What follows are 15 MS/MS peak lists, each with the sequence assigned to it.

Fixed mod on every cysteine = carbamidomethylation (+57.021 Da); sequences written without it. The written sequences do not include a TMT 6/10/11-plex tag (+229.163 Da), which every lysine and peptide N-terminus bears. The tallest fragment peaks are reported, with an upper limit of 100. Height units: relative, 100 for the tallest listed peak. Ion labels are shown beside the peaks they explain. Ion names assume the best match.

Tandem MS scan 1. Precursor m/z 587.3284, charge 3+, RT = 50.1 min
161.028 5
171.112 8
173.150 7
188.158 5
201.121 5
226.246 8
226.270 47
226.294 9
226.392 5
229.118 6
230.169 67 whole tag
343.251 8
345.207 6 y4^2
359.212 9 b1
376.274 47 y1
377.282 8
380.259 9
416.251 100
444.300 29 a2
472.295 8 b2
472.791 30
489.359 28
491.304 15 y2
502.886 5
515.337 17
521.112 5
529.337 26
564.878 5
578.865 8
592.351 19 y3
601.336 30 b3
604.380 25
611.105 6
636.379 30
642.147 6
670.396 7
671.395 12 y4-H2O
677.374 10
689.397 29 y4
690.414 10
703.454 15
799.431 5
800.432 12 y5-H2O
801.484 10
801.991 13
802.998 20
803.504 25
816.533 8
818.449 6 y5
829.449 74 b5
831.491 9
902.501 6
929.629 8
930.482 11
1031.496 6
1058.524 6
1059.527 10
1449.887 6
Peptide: EIEIDIEPTDK
Certainty: firm
Competing matches: nothing close
PTMs: only the fixed ones
Theoretical neutral mass: 1758.9657 Da
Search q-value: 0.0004
Protein: Ubiquitin-like protein NEDD8 (NEDD8, Q15843)

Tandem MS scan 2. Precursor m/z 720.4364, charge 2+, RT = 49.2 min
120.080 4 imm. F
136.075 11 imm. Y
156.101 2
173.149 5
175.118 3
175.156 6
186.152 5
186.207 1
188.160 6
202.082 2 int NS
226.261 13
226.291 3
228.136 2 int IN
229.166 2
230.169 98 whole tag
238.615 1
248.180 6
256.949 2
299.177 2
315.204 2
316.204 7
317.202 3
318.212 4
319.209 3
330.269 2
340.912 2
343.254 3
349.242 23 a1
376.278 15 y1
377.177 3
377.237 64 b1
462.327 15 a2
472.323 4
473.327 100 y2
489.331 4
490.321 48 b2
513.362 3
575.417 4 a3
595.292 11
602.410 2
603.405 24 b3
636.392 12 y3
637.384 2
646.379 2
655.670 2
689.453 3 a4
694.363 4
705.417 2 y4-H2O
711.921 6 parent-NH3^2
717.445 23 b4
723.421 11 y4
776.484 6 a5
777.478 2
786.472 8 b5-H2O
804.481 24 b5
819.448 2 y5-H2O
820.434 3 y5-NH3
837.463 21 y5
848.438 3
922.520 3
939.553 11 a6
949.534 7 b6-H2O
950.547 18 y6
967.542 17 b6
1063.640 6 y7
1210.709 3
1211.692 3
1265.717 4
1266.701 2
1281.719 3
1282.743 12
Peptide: FIINSYPK
Certainty: firm
Competing matches: nothing close
PTMs: only the fixed ones
Theoretical neutral mass: 1438.8590 Da
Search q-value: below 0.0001
Protein: Small ribosomal subunit protein mS39 (PTCD3, Q96EY7)

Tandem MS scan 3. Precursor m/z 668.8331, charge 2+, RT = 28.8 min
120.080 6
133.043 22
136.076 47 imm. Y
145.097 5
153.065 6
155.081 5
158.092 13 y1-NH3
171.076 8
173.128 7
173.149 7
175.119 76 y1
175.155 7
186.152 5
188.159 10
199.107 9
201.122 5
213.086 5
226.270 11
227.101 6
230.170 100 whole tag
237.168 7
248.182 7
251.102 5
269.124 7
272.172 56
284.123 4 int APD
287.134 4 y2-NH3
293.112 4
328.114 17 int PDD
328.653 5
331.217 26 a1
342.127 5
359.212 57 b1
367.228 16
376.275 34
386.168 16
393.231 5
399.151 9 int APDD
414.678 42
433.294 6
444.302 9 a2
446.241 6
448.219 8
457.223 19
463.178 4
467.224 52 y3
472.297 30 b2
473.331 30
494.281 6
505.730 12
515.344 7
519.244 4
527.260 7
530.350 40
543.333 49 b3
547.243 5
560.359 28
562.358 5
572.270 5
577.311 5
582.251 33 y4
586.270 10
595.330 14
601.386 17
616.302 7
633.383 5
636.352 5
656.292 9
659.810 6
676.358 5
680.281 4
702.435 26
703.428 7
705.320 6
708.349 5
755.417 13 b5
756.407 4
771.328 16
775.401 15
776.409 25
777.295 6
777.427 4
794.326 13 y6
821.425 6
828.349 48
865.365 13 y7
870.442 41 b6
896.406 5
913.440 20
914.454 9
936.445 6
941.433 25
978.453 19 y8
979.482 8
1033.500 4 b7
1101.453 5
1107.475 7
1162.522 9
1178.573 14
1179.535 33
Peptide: EIAPDDYER
Certainty: firm
Competing matches: nothing close
PTMs: only the fixed ones
Theoretical neutral mass: 1335.6510 Da
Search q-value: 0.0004
Protein: Phospholipid-transporting ATPase IG (ATP11C, Q8NB49)

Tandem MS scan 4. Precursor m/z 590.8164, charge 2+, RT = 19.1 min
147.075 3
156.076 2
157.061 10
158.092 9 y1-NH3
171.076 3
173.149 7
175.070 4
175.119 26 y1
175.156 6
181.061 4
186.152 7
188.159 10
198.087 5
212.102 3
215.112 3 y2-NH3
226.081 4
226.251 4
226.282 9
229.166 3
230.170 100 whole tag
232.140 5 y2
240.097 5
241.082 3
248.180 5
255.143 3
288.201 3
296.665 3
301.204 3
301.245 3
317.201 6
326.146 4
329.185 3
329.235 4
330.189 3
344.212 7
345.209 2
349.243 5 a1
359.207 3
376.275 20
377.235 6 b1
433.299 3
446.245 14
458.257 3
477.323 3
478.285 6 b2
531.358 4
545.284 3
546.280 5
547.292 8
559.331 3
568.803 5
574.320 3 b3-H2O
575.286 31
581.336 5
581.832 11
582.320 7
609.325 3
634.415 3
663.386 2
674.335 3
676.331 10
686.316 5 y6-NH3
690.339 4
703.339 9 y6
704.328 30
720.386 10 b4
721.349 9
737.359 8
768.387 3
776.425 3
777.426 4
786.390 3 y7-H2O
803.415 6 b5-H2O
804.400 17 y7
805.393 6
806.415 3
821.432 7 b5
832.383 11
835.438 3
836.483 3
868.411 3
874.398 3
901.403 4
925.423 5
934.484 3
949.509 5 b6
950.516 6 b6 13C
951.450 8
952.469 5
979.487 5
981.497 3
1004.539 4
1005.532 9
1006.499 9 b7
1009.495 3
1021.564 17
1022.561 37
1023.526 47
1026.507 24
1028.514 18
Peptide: FTNQTQGR
Certainty: firm
Competing matches: nothing close
PTMs: only the fixed ones
Theoretical neutral mass: 1179.6199 Da
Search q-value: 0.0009
Protein: Peroxisomal membrane protein 11A (PEX11A, O75192)

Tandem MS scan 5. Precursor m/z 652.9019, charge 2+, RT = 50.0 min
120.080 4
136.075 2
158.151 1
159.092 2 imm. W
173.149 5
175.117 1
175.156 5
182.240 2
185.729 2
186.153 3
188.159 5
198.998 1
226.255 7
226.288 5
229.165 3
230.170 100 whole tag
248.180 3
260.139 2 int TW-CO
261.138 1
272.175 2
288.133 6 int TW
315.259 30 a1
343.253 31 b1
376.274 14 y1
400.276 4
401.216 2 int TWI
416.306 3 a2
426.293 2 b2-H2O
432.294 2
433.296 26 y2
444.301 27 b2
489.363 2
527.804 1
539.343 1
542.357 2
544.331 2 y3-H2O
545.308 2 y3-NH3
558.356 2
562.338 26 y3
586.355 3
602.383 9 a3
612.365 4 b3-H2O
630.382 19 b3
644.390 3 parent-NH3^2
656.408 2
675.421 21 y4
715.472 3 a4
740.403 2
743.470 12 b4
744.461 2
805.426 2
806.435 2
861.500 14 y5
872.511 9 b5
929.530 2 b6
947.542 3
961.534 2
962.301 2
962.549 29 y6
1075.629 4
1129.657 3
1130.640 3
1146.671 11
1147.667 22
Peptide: ITWIEGK
Certainty: firm
Competing matches: nothing close
PTMs: only the fixed ones
Theoretical neutral mass: 1303.7906 Da
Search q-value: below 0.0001
Protein: Egl nine homolog 1 (EGLN1, Q9GZT9)

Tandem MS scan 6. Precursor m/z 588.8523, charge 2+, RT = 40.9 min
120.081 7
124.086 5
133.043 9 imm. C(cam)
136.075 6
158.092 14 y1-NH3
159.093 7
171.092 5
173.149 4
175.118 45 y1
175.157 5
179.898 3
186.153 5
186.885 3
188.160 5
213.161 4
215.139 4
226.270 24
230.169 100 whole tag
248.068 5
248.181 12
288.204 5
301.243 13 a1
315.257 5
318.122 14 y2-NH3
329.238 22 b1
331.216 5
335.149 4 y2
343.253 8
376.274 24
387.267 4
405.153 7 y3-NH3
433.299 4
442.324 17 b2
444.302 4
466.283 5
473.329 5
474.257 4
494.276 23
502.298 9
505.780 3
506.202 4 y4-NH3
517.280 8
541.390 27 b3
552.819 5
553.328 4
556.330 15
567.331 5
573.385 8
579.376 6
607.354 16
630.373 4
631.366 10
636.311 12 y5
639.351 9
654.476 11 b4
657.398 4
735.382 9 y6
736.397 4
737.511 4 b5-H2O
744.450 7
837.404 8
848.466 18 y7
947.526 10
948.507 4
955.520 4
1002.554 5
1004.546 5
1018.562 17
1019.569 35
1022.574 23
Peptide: VLVLTSCR
Certainty: firm
Competing matches: nothing close
PTMs: only the fixed ones
Theoretical neutral mass: 1175.6899 Da
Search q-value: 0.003
Protein: F-actin-uncapping protein LRRC16A (CARMIL1, Q5VZK9)

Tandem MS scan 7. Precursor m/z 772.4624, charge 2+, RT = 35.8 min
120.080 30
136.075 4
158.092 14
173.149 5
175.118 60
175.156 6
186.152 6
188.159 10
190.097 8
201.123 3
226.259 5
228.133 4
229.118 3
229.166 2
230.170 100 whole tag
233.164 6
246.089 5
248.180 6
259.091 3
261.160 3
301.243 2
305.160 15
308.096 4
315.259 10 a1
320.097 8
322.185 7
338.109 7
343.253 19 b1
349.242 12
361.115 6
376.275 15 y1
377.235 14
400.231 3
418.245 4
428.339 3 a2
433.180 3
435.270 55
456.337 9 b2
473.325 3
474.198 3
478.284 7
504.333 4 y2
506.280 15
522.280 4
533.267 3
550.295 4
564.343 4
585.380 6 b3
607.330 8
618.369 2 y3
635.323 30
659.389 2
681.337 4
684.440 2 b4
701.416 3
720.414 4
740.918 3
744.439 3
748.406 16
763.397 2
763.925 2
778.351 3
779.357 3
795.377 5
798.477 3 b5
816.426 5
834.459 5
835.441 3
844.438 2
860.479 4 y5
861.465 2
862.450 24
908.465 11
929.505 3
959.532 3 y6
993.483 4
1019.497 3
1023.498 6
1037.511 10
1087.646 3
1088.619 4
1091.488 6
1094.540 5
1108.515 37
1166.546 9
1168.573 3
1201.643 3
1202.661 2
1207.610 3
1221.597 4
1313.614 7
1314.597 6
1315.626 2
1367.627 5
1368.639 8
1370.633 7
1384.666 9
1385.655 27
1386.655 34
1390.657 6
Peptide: IIEVNQNQK
Certainty: good
Competing matches: nothing close
PTMs: only the fixed ones
Theoretical neutral mass: 1542.9135 Da
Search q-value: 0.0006
Protein: Transcription intermediary factor 1-alpha (TRIM24, O15164)

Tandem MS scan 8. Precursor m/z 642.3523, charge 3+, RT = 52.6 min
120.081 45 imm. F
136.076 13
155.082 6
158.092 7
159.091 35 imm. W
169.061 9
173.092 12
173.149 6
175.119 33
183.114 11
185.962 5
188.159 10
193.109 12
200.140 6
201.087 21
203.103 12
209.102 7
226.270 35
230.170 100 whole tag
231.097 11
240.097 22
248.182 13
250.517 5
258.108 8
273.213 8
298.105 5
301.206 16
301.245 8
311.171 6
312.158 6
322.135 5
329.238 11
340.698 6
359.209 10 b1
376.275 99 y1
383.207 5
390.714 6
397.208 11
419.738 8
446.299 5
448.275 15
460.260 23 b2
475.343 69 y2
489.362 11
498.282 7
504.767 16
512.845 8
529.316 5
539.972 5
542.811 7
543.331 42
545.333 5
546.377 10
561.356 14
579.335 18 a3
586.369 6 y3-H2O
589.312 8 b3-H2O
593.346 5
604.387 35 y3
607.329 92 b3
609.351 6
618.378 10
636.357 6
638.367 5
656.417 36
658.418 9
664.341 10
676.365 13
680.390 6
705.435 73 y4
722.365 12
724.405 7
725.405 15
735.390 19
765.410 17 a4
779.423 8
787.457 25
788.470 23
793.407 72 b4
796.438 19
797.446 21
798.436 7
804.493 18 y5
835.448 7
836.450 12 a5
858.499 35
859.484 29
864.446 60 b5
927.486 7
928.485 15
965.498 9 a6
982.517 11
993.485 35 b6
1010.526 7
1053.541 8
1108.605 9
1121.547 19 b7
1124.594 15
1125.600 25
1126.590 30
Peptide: ETFWAEQVTEVK
Certainty: firm
Competing matches: nothing close
PTMs: only the fixed ones
Theoretical neutral mass: 1924.0348 Da
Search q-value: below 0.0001
Protein: Nesprin-2 (SYNE2, Q8WXH0)

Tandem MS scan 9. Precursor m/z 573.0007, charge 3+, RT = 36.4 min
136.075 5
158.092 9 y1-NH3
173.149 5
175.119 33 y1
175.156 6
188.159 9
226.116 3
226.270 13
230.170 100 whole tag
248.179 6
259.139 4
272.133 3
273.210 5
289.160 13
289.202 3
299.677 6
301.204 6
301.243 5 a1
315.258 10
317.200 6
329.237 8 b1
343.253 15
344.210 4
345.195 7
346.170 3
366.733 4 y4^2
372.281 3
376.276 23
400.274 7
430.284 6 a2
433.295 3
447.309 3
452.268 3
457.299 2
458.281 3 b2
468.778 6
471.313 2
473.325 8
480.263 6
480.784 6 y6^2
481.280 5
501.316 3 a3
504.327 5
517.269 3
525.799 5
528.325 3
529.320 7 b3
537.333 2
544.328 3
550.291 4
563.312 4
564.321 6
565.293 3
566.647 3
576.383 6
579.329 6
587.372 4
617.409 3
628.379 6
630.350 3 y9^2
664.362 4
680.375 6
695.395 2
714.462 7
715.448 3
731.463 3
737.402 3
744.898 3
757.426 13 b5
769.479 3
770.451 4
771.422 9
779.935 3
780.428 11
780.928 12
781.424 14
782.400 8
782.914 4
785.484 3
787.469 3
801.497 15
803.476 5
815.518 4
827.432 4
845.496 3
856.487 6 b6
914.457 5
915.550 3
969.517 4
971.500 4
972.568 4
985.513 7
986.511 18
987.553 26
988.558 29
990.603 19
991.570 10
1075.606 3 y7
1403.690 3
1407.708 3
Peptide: VEAIDVEEAKR
Certainty: good
Competing matches: nothing close
PTMs: only the fixed ones
Theoretical neutral mass: 1715.9823 Da
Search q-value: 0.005
Protein: DNA replication licensing factor MCM4 (MCM4, P33991)

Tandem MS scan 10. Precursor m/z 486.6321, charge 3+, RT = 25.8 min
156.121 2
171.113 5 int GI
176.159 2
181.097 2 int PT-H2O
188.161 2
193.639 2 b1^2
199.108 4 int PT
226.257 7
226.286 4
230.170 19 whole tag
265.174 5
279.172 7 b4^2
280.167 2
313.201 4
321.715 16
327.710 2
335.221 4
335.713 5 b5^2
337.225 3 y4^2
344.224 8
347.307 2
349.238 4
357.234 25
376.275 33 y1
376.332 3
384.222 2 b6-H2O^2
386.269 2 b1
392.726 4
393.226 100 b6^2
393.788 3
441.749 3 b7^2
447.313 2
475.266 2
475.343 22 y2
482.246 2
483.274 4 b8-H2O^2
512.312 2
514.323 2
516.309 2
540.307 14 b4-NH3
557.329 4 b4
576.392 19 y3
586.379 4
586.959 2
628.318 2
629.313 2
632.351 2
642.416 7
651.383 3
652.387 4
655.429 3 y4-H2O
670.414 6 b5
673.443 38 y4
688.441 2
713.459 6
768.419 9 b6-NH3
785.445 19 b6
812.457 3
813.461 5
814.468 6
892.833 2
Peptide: RGGGIDPTVK
Certainty: firm
Competing matches: nothing close
PTMs: only the fixed ones
Theoretical neutral mass: 1456.8768 Da
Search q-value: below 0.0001
Protein: Gem-associated protein 5 (GEMIN5, Q8TEQ6)

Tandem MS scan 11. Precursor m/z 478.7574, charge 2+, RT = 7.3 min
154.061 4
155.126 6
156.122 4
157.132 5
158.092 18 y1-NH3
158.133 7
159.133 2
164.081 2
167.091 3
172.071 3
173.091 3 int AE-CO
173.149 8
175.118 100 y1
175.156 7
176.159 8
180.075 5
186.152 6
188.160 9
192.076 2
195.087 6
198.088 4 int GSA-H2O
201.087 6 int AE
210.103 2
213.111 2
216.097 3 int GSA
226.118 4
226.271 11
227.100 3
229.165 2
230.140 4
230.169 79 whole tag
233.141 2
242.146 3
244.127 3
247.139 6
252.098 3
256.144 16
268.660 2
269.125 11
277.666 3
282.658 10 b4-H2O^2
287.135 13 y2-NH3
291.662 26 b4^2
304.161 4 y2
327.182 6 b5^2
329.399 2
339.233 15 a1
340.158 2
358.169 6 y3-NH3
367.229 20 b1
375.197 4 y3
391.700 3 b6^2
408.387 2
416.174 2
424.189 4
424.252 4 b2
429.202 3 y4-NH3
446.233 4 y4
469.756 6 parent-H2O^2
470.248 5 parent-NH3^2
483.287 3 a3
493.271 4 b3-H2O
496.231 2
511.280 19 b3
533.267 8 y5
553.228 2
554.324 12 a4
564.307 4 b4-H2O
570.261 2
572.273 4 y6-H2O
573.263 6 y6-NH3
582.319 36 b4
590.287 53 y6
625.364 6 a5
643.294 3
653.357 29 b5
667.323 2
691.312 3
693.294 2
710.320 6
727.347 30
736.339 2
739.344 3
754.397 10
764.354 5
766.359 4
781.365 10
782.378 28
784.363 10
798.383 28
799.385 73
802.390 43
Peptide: HGSAAER
Certainty: firm
Competing matches: nothing close
PTMs: only the fixed ones
Theoretical neutral mass: 955.5038 Da
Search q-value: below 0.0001

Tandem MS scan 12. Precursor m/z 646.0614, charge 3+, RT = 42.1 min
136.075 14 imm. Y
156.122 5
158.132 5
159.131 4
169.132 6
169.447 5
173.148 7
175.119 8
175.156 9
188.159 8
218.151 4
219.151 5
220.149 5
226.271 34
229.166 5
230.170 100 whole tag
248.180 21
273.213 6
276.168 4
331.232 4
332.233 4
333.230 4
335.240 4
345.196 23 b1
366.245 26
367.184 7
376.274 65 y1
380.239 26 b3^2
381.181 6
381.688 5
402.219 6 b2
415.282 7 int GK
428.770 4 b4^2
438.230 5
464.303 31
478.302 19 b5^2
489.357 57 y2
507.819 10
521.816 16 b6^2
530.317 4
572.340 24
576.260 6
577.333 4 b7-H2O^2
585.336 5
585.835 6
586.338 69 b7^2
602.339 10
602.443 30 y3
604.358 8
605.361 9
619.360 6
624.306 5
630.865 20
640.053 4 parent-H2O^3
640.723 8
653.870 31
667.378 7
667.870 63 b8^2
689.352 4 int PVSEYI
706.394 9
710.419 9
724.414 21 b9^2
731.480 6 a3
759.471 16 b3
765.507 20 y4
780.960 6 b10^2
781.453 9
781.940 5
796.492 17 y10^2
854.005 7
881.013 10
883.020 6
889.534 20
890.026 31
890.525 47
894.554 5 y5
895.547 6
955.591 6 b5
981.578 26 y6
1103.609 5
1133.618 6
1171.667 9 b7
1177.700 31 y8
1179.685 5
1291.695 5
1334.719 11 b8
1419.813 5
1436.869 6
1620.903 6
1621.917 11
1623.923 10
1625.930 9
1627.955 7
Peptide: DGKPVSEYIIK
Certainty: firm
Competing matches: nothing close
PTMs: only the fixed ones
Theoretical neutral mass: 1935.1649 Da
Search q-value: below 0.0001
Protein: Biorientation of chromosomes in cell division protein 1-like 1 (BOD1L1, Q8NFC6)

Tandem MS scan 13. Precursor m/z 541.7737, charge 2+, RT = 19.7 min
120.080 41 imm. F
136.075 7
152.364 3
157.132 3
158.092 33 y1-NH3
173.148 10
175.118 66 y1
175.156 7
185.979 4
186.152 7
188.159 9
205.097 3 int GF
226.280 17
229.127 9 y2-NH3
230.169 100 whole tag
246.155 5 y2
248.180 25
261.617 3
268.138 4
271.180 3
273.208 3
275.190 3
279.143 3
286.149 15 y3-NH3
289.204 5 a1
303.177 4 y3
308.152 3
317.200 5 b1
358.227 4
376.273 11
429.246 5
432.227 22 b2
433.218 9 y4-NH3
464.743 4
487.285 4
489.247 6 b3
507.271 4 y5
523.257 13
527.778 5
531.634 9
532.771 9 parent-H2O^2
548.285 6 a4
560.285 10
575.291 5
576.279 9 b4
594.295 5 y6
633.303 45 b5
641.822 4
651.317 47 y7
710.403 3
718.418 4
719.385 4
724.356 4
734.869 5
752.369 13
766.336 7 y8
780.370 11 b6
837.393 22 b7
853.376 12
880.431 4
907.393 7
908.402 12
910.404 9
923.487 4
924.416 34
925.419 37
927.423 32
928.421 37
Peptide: SDGSGFGAR
Certainty: firm
Competing matches: nothing close
PTMs: only the fixed ones
Theoretical neutral mass: 1081.5355 Da
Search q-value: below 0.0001
Protein: Pericentrin (PCNT, O95613)

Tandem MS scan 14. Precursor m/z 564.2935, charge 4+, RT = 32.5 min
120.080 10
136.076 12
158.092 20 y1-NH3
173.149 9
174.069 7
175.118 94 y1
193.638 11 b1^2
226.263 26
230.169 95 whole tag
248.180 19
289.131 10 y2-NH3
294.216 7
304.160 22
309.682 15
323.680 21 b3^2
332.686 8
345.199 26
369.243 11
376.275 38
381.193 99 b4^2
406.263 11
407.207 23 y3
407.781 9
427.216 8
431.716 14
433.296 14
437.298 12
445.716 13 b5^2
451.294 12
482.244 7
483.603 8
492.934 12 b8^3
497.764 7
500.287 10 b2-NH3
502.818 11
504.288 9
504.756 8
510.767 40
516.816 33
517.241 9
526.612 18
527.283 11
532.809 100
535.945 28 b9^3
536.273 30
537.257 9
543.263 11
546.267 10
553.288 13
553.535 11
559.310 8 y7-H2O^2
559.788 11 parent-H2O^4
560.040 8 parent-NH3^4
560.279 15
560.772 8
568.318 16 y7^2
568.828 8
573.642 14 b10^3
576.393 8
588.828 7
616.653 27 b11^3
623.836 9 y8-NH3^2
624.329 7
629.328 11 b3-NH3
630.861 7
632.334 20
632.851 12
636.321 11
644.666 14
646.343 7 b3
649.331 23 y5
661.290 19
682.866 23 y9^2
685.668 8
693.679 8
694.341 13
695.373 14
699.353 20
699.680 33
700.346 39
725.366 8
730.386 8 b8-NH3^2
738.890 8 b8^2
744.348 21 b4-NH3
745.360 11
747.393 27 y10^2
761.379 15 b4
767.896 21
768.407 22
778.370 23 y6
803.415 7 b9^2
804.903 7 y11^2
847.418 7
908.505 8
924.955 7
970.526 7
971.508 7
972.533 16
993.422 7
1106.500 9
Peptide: RMEDETQKELETMR
Certainty: firm
Competing matches: nothing close
PTMs: only the fixed ones
Theoretical neutral mass: 2253.1499 Da
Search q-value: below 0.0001
Protein: Phosphatidylinositol transfer protein beta isoform (PITPNB, P48739)

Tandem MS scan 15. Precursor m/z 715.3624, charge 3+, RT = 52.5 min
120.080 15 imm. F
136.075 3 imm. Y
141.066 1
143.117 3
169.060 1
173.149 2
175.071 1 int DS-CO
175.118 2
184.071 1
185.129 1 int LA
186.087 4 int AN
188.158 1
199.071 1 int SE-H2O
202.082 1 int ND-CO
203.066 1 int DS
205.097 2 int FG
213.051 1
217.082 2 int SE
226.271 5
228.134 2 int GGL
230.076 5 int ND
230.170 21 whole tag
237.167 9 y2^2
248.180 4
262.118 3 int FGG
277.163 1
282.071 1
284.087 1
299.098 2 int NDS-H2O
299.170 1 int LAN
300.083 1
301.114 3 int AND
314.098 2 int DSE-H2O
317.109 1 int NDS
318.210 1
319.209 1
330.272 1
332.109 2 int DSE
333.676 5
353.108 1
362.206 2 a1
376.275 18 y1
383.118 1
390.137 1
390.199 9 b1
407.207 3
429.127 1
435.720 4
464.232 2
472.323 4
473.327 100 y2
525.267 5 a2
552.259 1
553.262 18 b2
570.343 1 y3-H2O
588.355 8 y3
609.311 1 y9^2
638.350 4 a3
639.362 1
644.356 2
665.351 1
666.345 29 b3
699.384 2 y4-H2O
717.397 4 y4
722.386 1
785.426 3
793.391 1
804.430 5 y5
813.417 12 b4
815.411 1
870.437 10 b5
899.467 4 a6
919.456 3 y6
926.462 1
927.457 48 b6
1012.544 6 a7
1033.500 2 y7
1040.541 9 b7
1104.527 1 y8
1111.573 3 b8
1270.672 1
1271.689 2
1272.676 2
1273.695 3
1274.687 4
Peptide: CYLFGGLANDSEDPK
Certainty: firm
Competing matches: nothing close
PTMs: only the fixed ones
Theoretical neutral mass: 2143.0662 Da
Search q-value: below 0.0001
Protein: Host cell factor 1 (HCFC1, P51610)

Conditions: Sample origin: Homo sapiens. The study examines how the kinase MST4 drives osteosarcoma cell proliferation. SaOS-2 osteosarcoma cells overexpressing MST4 were compared with empty-vector control cells (three dish replicates each) by TMT-labelled quantitative proteomics, with follow-up PRM validation and siRNA knockdown of candidate proteins. Recorded for this sample: strain: SaOS-2; material: osteosarcoma cells; tmt mix: MST4 overexpression and empty vector control, three replicates each. Peptides were produced with trypsin as the protease. The instrument was Orbitrap Fusion, and the fragmentation method was HCD.